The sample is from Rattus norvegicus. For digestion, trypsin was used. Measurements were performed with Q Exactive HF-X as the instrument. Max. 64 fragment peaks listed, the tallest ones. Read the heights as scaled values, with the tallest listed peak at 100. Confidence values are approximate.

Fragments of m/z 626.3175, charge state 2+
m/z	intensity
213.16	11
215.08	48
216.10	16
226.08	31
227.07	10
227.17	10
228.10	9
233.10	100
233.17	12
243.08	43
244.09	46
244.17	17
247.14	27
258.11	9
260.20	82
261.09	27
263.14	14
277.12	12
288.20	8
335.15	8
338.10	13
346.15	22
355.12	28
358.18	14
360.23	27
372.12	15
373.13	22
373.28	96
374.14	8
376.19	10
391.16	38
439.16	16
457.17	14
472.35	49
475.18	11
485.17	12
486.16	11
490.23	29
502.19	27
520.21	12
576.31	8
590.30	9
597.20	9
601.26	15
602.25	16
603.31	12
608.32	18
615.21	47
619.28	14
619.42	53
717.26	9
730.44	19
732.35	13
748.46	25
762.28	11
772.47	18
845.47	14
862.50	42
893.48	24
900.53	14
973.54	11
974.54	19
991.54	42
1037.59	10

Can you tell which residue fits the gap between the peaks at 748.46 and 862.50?
A gap of 114.04 fits asparagine (N), residue mass 114.04.

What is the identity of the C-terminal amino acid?
K, that is, lysine.

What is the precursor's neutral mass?
Multiplying (m/z − 1.00728) by 2 gives a neutral mass of 1250.620 Da.

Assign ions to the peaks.
260.20 = y2 +IK, 373.28 = y3 +L, 472.35 = y4 +V, 619.42 = y5 +F, 748.46 = y6 +E, 862.50 = y7 +N, 991.54 = y8 +E, 261.09 = b2 +EM, 730.44 = y6-H2O, 845.47 = y7-NH3, 973.54 = y8-H2O, 243.08 = b2-H2O, 372.12 = b3-H2O, 486.16 = b4-H2O, 615.21 = b5-H2O, 762.28 = b6-H2O, 233.10 = a2, 213.16 = internal-VL, 277.12 = internal-EF, 360.23 = internal-FVL, 391.16 = internal-NEF, 490.23 = internal-NEFV

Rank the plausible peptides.
EMENEFVLIK, confident, 99%

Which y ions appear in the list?
y2, y3, y4, y5, y6, y7 and y8.